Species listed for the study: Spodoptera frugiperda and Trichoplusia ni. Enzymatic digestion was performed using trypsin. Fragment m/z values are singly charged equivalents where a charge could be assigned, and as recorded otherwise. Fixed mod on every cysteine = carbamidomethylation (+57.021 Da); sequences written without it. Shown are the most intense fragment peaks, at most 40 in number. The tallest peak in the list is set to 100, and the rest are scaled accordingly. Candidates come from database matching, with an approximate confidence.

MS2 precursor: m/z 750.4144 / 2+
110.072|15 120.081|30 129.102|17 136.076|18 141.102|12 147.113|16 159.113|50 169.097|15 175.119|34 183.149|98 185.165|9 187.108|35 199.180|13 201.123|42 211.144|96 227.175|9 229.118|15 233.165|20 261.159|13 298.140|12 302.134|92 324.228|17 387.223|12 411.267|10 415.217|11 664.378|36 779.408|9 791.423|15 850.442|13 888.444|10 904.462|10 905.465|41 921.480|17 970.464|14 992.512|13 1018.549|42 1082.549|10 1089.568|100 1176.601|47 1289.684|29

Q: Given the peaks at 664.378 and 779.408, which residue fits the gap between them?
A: A gap of 115.030 fits aspartate (D), residue mass 115.027.

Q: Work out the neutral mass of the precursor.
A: The calculation (m/z − 1.00728) × 2 returns 1498.814 Da.

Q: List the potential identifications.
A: PLLSPAAADVLYNR (confidence 99%)

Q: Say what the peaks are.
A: y1 at 175.12, y5 at 664.38, y6 at 779.41, y7 at 850.44, y8 at 921.48, y9 at 992.51, y10 at 1089.57, y11 at 1176.60, y12 at 1289.68, b2 at 211.14, b3 at 324.23, a2 at 183.15, int. PA-CO at 141.10, int. PA at 169.10, int. LL-CO at 199.18, int. LS at 201.12, int. LL at 227.18, immonium Y at 136.08

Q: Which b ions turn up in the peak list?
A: b2 and b3.